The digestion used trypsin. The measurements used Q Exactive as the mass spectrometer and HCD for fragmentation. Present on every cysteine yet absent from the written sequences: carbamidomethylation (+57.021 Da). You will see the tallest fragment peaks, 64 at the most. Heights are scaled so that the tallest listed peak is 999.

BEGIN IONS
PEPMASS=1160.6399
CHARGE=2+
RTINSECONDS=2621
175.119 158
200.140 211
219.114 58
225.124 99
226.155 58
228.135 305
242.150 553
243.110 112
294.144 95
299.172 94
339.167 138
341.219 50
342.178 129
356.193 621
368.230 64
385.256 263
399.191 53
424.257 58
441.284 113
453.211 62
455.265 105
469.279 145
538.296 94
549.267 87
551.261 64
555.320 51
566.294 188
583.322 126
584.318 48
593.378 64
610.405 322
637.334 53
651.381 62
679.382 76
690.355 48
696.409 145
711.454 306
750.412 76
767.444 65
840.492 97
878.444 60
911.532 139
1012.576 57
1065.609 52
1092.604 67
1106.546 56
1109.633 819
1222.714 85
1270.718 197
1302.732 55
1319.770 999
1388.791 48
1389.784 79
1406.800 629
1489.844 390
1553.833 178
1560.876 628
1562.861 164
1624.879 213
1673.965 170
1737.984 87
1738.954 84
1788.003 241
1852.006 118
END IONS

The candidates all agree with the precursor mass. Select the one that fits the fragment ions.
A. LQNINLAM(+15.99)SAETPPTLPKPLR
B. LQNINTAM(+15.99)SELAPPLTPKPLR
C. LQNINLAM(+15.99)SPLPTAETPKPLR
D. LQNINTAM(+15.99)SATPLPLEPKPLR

C, i.e. LQNINLAM(+15.99)SPLPTAETPKPLR.

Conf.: high
Explained peaks: 175.12 [y1] | 200.14 [internal NI-CO] | 225.12 [b2-NH3] | 226.16 [internal PK] | 228.14 [internal NI] | 242.15 [b2] | 243.11 [internal QN] | 299.17 [internal NLA] | 339.17 [b3-NH3] | 341.22 [internal INL] | 342.18 [internal NIN] | 356.19 [b3] | 368.23 [y3-NH3] | 385.26 [y3] | 399.19 [internal PTAE] | 424.26 [internal TPKP] | 441.28 [a4] | 455.27 [internal NINL] | 469.28 [b4] | 555.32 [y10^2] | 566.29 [b5-NH3] | 583.32 [b5] | 593.38 [y5-NH3] | 610.41 [y5] | 651.38 [y12-H2O^2] | 679.38 [b6-NH3] | 696.41 [b6] | 711.45 [y6] | 750.41 [b7-NH3] | 767.44 [b7] | 840.49 [y7] | 911.53 [y8] | 1012.58 [y9] | 1092.60 [y10-NH3] | 1109.63 [y10] | 1222.71 [y11] | 1302.73 [y12-NH3] | 1319.77 [y12] | 1388.79 [y13-H2O] | 1389.78 [y13-NH3] | 1406.80 [y13] | 1489.84 [y14-CH4SO] | 1553.83 [y14] | 1560.88 [y15-CH4SO] | 1624.88 [y15] | 1673.97 [y16-CH4SO] | 1788.00 [y17-CH4SO] | 1852.01 [y17]